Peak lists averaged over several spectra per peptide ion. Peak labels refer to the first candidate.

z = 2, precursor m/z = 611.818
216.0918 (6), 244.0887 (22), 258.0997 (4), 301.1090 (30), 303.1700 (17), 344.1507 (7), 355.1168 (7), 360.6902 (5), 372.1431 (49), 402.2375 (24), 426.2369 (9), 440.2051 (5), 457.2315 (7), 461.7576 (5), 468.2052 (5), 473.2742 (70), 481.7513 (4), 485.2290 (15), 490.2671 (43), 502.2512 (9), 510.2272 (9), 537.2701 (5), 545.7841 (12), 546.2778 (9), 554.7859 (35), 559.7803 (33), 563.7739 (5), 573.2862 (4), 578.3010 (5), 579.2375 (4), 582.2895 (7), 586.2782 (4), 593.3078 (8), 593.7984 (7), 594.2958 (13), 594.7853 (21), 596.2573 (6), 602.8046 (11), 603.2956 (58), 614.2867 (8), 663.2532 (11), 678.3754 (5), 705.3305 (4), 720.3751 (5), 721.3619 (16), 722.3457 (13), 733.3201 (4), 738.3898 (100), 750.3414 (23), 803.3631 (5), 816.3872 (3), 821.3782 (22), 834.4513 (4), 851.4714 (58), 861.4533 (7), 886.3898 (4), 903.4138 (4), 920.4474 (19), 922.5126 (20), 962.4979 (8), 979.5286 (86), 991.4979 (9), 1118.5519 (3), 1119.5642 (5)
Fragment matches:
303.1700 → y3 +AGR
402.2375 → y4 +V
473.2742 → y5 +A
738.3898 → y7 +QH
851.4714 → y8 +L
426.2369 → y8(2+)
922.5126 → y9 +A
461.7576 → y9(2+)
979.5286 → y10 +G
490.2671 → y10(2+)
554.7859 → y11(2+) +E
244.0887 → b2 +NE
301.1090 → b3 +G
372.1431 → b4 +A
485.2290 → b5 +L
750.3414 → b7 +QH
821.3782 → b8 +A
920.4474 → b9 +V
593.3078 → y6-NH3
721.3619 → y7-NH3
834.4513 → y8-NH3
962.4979 → y10-NH3
481.7513 → y10-NH3(2+)
545.7841 → y11-H2O(2+)
546.2778 → y11-NH3(2+)
355.1168 → b4-NH3
468.2052 → b5-NH3
596.2573 → b6-NH3
733.3201 → b7-NH3
803.3631 → b8-H2O
903.4138 → b9-NH3
216.0918 → a2
344.1507 → a4
457.2315 → a5
722.3457 → a7
602.8046 → parent-H2O(2+)
603.2956 → parent-NH3(2+)
258.0997 → internal EGA
Suggested sequence: NEGALQHAVAGR, probability 99%
Modified residues: none | Chemical formula: C50H83N19O17 | Theoretical neutral mass: 1221.6214 Da | Matched intensity: 81% | Order not fixed by the main ion series: Q6-H7, A10-R12

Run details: Organism(s): Zea mays. Fragmented using CID.